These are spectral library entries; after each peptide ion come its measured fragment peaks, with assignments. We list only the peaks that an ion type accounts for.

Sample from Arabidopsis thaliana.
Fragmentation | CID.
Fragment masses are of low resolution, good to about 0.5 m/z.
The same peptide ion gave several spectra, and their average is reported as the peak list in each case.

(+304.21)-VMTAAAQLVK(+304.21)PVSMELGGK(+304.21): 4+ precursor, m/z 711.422
451.42:0.10 (y1)
508.44:0.21 (y2)
545.86:0.50 (b8++)
565.32:0.56 (y3)
566.43:0.12 (y3 iso1)
595.47:0.20 (b9++)
611.68:0.24 (y9++)
678.71:0.11 (y4)
811.69:1.00 (b10++)
827.69:0.27 (y10++)
877.26:0.53 (y11++)
909.75:0.19 (b12++)
977.50:0.07 (b7)
997.58:0.09 (y13++)
1090.61:0.06 (b8)
1189.57:0.07 (b9)
1221.63:0.08 (y9)
Chance of being right: 99%

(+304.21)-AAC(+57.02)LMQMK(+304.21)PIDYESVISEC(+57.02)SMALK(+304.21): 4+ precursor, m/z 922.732
451.34:0.66 (y1)
564.52:0.50 (y2)
565.61:0.20 (y2 iso1)
635.59:0.35 (y3)
771.91:0.64 (b8++)
853.46:0.18 (y5)
877.39:0.37 (b10++)
968.88:0.26 (y14++)
1080.79:1.00 (b13++)
1124.28:0.26 (b14++)
1164.83:0.39 (b15-H2O++)
1173.90:0.91 (b15++)
1229.95:0.82 (y8)
1274.00:0.43 (b17++)
1338.45:0.45 (b18++)
Chance of being right: 99%